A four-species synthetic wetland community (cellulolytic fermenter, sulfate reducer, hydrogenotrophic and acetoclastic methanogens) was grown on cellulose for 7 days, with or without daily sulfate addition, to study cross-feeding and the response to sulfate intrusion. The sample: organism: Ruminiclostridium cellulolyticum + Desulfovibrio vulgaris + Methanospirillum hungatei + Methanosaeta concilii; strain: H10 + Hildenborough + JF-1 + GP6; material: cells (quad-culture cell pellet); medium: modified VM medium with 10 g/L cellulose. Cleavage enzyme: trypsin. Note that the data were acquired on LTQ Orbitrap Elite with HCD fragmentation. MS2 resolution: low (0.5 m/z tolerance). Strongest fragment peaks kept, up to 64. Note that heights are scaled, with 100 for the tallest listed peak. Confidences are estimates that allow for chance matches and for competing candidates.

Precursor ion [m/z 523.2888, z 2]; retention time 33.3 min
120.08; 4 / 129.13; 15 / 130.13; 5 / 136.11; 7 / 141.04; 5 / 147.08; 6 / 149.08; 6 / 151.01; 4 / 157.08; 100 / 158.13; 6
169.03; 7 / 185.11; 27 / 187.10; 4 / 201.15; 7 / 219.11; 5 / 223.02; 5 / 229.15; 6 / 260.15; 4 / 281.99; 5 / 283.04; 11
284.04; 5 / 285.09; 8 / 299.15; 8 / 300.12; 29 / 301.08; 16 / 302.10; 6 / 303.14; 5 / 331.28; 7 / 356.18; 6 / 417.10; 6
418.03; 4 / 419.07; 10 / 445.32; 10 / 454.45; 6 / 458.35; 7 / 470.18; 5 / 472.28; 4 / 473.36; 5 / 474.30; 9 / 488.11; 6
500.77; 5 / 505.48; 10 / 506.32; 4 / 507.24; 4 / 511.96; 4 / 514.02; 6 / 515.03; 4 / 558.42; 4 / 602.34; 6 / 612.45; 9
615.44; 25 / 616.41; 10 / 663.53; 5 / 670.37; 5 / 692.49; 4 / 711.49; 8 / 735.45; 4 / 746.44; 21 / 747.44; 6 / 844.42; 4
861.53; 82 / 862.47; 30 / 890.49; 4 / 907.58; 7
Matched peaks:
mz,ion
147.08,y1+ +K
260.15,y2+ +L
331.28,y3+ +A
445.32,y4+ +N
558.42,y5+ +I
615.44,y6+ +G
746.44,y7+ +M
861.53,y8+ +D
185.11,b2+ +AI
300.12,b3+ +D
129.13,y1-H2O+
844.42,y8-NH3+
470.18,b5-H2O+
157.08,a2+
616.41,y6+ 13C
747.44,y7+ 13C
862.47,y8+ 13C
Proposed sequence: AIDMGINALK
Probability correct: 0.99
Other contenders: none close
Modifications: none | Chemical formula: C45H80N12O14S | Theoretical neutral mass: 1044.5638 Da | Precursor error: -0.7 ppm | Backbone bonds with an ion: 8 of 9 | Protein: Chemotaxis protein CheA (Ccel_2027, B8I3N0)